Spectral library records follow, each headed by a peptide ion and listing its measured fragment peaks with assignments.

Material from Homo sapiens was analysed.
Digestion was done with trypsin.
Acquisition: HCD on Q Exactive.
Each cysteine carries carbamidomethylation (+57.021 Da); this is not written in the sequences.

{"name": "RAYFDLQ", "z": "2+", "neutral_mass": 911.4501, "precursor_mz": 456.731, "mz": [110.071, 112.087, 120.081, 130.050, 136.075, 140.081, 141.102, 147.076, 157.108, 169.097, 175.119, 183.125, 199.180, 200.150, 201.123, 211.119, 225.835, 227.175, 228.146, 243.133, 260.160, 327.155, 346.187, 360.694, 363.213, 374.183, 391.208, 447.725, 493.256, 510.281, 521.254, 538.276, 555.301, 564.288, 581.318, 636.276, 653.303, 684.365, 738.391, 766.387], "int": [2, 4, 16, 68, 7, 2, 2, 98, 3, 3, 2, 10, 3, 2, 2, 9, 5, 2, 4, 3, 8, 2, 2, 2, 7, 4, 14, 2, 4, 8, 2, 12, 3, 4, 12, 6, 100, 3, 3, 54], "ann": ["", "immonium R-NH3", "immonium F", "y1-NH3+", "immonium Y", "", "", "y1+", "", "", "", "", "", "a2+", "", "b2-NH3+", "", "", "b2+", "y2-NH3+", "y2+", "b5++", "", "", "a3+", "b3-NH3+", "b3+", "parent-H2O++", "", "a4+", "b4-NH3+", "b4+", "", "", "", "b5-NH3+", "b5+", "", "a6+", "b6+"]}
Reliability: very strong, 98%

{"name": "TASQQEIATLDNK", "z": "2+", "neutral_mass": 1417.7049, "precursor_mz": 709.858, "mz": [129.102, 130.086, 145.097, 147.113, 173.092, 181.061, 187.143, 215.138, 216.097, 225.827, 226.118, 240.098, 244.128, 258.108, 260.122, 261.155, 344.155, 359.154, 369.139, 370.173, 376.182, 388.181, 473.194, 489.266, 516.237, 590.313, 615.306, 623.816, 645.281, 661.350, 700.854, 701.352, 758.367, 774.434, 829.406, 903.476, 1014.508, 1031.534, 1159.591, 1246.626], "int": [59, 10, 100, 19, 82, 10, 9, 11, 43, 10, 12, 18, 13, 15, 12, 61, 13, 9, 12, 10, 49, 13, 9, 30, 15, 50, 11, 47, 14, 79, 33, 40, 18, 43, 10, 50, 16, 46, 10, 24], "ann": ["y1-H2O+", "y1-NH3+", "a2+", "y1+", "b2+", "", "internal-TL-CO", "internal-TL", "internal-SQ", "", "", "internal-QE-H2O", "y2-NH3+", "internal-QE", "b3+", "y2+", "internal-SQQ", "y3-NH3+", "", "b4-H2O+", "y3+", "b4+", "internal-SQQE", "y4+", "b5+", "y5+", "y11-NH3++", "y11++", "b6+", "y6+", "parent-H2O++", "parent-H2O++ isotope", "b7+", "y7+", "b8+", "y8+", "y9-NH3+", "y9+", "y10+", "y11+"]}
Reliability: very strong, 99%